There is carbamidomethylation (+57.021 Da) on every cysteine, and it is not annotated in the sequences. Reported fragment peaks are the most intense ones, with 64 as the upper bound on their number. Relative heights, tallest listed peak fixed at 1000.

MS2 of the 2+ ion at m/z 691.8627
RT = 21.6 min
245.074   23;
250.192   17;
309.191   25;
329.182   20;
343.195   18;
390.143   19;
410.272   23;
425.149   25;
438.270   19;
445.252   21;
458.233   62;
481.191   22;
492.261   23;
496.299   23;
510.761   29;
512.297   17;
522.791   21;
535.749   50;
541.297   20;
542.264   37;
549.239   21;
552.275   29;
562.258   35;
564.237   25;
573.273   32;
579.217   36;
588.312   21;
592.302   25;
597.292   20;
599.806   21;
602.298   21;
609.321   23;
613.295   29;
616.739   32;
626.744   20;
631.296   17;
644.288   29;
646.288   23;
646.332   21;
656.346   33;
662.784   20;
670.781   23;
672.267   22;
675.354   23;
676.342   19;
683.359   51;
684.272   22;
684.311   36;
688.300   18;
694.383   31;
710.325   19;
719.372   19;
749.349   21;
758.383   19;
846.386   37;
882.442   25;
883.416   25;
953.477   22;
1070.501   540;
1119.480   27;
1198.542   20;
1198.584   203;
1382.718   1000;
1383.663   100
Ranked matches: {"ALKPGAWSNPEGR": "90%"}
Mods: none; Molecular formula: C61H95N19O18; Theoretical neutral mass: 1381.7102 Da; Precursor mass error: +0.4 ppm; Matched intensity: 59%; Backbone bonds with an ion: 5 of 12; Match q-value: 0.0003; Source protein: Aminopeptidase N (CCNA_02281, A0A0H3C9F4); Residues: 107-119; Residues the ladder does not order: G5-N9, P10-R13
Peaks accounted for: b4 = 410.272, y4 = 458.233, y10(2+) = 535.749, y11(2+) = 599.806, y12(2+) = 656.346, p-NH3(2+) = 683.359, y10 = 1070.501, y11 = 1198.584, p = 1382.718

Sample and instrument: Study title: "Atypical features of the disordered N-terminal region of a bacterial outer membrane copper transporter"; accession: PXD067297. Sample: Caulobacter vibrioides NA1000. Sample conditions: strain: NA1000; medium: PYE. Digestion was done with trypsin. Acquired on timsTOF Pro.